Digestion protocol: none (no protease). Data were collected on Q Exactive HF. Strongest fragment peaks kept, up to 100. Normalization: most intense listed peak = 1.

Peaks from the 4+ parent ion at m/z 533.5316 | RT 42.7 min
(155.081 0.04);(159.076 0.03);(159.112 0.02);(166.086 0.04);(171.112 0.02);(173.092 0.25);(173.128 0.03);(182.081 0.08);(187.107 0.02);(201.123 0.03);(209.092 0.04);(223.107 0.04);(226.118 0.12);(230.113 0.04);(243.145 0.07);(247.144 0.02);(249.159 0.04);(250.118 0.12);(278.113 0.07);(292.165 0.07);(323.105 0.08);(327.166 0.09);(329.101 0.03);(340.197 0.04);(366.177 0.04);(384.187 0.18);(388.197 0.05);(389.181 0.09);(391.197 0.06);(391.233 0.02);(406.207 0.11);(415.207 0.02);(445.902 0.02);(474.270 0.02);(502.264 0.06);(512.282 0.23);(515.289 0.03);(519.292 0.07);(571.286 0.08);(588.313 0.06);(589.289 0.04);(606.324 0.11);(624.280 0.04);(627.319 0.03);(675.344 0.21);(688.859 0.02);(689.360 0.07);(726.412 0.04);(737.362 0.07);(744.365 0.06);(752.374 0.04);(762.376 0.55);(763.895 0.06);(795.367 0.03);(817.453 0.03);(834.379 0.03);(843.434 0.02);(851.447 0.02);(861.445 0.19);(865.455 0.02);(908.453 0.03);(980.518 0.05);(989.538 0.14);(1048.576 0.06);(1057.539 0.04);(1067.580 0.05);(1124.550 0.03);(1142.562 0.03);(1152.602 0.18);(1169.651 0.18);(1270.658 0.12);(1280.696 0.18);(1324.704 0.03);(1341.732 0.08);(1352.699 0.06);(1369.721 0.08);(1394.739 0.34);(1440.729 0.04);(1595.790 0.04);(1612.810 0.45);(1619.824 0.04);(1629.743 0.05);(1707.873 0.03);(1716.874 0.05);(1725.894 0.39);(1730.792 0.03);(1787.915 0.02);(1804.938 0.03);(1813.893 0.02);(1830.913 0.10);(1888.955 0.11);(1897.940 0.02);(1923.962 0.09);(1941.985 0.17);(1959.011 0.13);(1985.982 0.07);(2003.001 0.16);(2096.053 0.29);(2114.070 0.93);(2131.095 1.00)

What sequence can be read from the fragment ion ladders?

For precursor m/z 533.5316 and charge 4+: neutral mass 2130.097 Da.

Reading the y ions from the C-terminus, with water plus a proton (19.018) as the start:
y2 173.092: +154.074 = a gap, perhaps G + P
y3 230.113: +57.021 = G
y4 327.166: +97.053 = P
y5 384.187: +57.021 = G
y6 512.282: +128.095 = K
y7 675.344: +163.062 = Y
y8 762.376: +87.032 = S
y9 861.445: +99.069 = V
y10 989.538: +128.093 = K
y11 1152.602: +163.064 = Y
y12 1280.696: +128.094 = K
y13 1394.739: +114.043 = N
y15 1612.810: +218.071 = a gap, perhaps A + M(+15.99), or M + S
y16 1725.894: +113.084 = L/I
y17 1888.955: +163.061 = Y
y18 2003.001: +114.046 = N
Delta mass, final y ion to intact peptide (MH+): 128.10 = K

Beginning at a proton (1.007), read the b ions from the N-terminus:
b2 243.145: +242.138 = a gap, perhaps E + L/I, or K + N
b3 406.207: +163.062 = Y
b4 519.292: +113.085 = L/I
b5 606.324: +87.032 = S
b6 737.362: +131.038 = M
b(n) 1142.562: +405.200 = residues left unassigned
b(n) 1270.658: +128.096 = K
b(n) 1369.721: +99.063 = V
b(n) 1619.824: +250.103 = a gap, perhaps S + Y
b(n) 1804.938: +185.114 = a gap, perhaps G + K
b(n) 1959.011: +154.073 = a gap, perhaps G + P
What remains between the final b ion and the whole peptide (MH+, less water)? 154.08 = a gap, perhaps G + P

The steps fix KNYLSMNKYKVSYKGPG[154.074], where a mass stands for residues that they leave open. Any L could be I.

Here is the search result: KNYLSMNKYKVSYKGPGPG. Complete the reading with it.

Gap 154.074 -> PG (154.074)
The peptide's calculated mass is 2130.093 Da.

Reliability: 0.99
Peaks accounted for: 2131.095 is parent; 762.376 is y8; 1612.810 is y15; 1725.894 is y16; 1394.739 is y13; 173.092 is y2; 512.282 is y6; 675.344 is y7; 861.445 is y9; 384.187 is y5; 1280.696 is y12; 1152.602 is y11; 1941.985 is b17-NH3; 2003.001 is y18; 989.538 is y10; 1959.011 is b17; 250.118 is internal NY-CO; 226.118 is b2-NH3; 1270.658 is b10; 1888.955 is y17; 606.324 is b5; 406.207 is b3; 327.166 is y4; 389.181 is b3-NH3; 1369.721 is b11; 1341.732 is a11; 689.360 is y13-NH3++; 519.292 is b4; 278.113 is internal NY; 1985.982 is y18-NH3; 243.145 is b2; 292.165 is internal KY; 737.362 is b6; 1352.699 is b11-NH3; 744.365 is y8-H2O; 502.264 is b4-NH3; 588.313 is b5-H2O; 391.197 is internal NYL; 388.197 is b3-H2O; 340.197 is internal KGPG; 1595.790 is y15-NH3; 155.081 is y2-H2O; 1619.824 is b13; 230.113 is y3; 1142.562 is b9; 627.319 is b10-NH3++; 1707.873 is y16-H2O; 834.379 is b7-NH3; 1124.550 is b9-H2O; 1804.938 is b15; 173.128 is internal LS-CO; 201.123 is internal LS; 843.434 is y9-H2O; 1787.915 is b15-NH3; 865.455 is b14-H2O++; 159.112 is internal VS-CO; 187.107 is internal VS; 391.233 is internal YKV